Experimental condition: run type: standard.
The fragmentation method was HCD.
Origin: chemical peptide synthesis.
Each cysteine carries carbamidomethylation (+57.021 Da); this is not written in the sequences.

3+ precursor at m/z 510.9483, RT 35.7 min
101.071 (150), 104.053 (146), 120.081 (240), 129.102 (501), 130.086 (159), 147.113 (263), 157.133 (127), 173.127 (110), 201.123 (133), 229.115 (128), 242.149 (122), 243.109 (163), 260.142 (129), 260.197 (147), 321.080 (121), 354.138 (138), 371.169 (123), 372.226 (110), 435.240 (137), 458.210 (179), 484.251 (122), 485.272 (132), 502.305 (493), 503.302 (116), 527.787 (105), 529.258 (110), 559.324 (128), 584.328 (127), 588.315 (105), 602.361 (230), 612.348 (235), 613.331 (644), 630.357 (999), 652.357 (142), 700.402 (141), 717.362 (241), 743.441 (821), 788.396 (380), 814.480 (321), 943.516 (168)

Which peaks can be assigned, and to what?
147.113 [y1 +K], 260.197 [y2 +L], 502.305 [y4 +NQ], 630.357 [y5 +Q], 743.441 [y6 +L], 372.226 [y6^2], 814.480 [y7 +A], 943.516 [y8 +E], 700.402 [y12^2], 260.142 [b2 +MK], 588.315 [b5 +SLQ], 717.362 [b6 +E], 788.396 [b7 +A], 129.102 [y1-H2O], 130.086 [y1-NH3], 485.272 [y4-NH3], 613.331 [y5-NH3], 527.787 [y9-NH3^2], 584.328 [y10-NH3^2], 173.127 [internal SL-CO], 201.123 [internal SL], 242.149 [internal LQ], 243.109 [internal QN], 371.169 [internal QNQ], 484.251 [internal LQNQ], 101.071 [imm(Q)], 104.053 [imm(M)]

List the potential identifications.
MKSLQEALQNQLK (high)

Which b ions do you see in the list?
b2, b5, b6 and b7.